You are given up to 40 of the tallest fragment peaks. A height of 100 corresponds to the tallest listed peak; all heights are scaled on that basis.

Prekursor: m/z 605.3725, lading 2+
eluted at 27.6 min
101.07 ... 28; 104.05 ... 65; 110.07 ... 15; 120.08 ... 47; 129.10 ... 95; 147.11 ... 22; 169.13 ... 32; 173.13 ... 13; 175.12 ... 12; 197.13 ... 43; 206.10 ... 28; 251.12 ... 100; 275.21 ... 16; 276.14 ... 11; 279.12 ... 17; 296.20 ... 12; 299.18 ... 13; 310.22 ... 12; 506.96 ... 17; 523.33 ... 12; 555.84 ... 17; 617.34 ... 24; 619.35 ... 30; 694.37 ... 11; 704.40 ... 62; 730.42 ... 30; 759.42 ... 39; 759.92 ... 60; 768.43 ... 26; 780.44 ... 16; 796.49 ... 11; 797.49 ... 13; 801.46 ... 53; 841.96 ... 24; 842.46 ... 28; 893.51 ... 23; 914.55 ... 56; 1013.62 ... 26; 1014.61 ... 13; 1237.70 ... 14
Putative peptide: VPVLALSQLNR
Confidence: secure, 99%
PTMs: none | Share of listed intensity explained: 29% | Cleavages seen: 7 of 10 | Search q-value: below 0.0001 | Species: Acididesulfobacillus acetoxydans | Precursor neutral mass: 1208.730 Da | Order not shown by the fragments: S7-N10
Explained peaks: [(101.07, "imm(Q)"), (169.13, "a2"), (175.12, "y1"), (197.13, "b2"), (296.20, "b3"), (310.22, "int. PVL"), (555.84, "y10(2+)"), (617.34, "y5"), (730.42, "y6"), (801.46, "y7"), (914.55, "y8"), (1013.62, "y9")]

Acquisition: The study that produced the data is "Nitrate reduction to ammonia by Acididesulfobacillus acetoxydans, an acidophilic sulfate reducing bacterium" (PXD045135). The sample derives from Acididesulfobacillus acetoxydans. Proteins were digested with trypsin. Recorded with HCD fragmentation (instrument: Orbitrap Exploris 480).